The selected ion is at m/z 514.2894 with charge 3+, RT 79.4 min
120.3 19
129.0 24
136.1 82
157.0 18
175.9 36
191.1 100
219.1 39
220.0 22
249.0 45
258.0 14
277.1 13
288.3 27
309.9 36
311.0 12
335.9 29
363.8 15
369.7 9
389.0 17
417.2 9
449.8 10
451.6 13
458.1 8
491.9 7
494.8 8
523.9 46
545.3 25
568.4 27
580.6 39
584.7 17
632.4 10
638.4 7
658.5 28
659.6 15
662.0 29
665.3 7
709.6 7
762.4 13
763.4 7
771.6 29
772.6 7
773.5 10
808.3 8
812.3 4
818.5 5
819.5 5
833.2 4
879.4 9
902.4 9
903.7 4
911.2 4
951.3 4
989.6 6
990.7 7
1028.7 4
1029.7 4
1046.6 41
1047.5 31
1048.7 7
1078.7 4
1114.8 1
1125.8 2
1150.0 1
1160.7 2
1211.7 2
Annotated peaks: imm. F 120.3 | imm. Y 136.1 | a2 191.1 | b2 219.1 | y6 3+ 258.0 | y2 288.3 | y3 417.2 | y9 2+ 523.9 | y4 545.3 | y10 2+ 580.6 | y5 658.5 | y5 13C 659.6 | y11 2+ 662.0 | y6 771.6 | y6 13C 772.6 | y7 902.4 | y8 989.6 | y9-NH3 1029.7 | y9 1046.6 | y9 13C 1047.5
Potential peptides:
- AFYLGSMLIKELR | 0.99
Modified residues: none; Elemental formula: C72H117N17O18S; Calculated monoisotopic mass: 1539.8483 Da; Matched intensity: 54%; From protein: Ankyrin repeat and sterile alpha motif domain-containing protein 1B (Anks1b, Q8BIZ1); Protein positions: 1063-1075; Observed mass: 1539.846 Da; Residues the ladder does not order: A1-F2, L12-R13

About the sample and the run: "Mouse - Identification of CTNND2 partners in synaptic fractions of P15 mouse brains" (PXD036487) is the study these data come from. Sample source (organism): Mus musculus. The study seeks binding partners of the synaptic protein CTNND2 (delta-catenin) in developing synapses. Synaptic membrane fractions from postnatal day 15 mouse brains were immunoprecipitated with an anti-CTNND2 antibody or control rabbit IgG, and the bound proteins were identified by LC-MS/MS. Brain subcellular fractionation gave CHAPS-solubilised synaptic membranes; co-IP used anti-CTNND2 or IgG cross-linked to protein G magnetic beads; on-bead trypsin/LysC digestion; C18 StageTip desalting; LC-MS/MS on an Orbitrap Fusion. Sample conditions: strain: Swiss; material: brain synaptic membrane fraction; time: postnatal day 15. Protein cleavage by trypsin. Instrument: Orbitrap Fusion; fragmentation: HCD. Expect fragment mass errors of up to 0.5 m/z.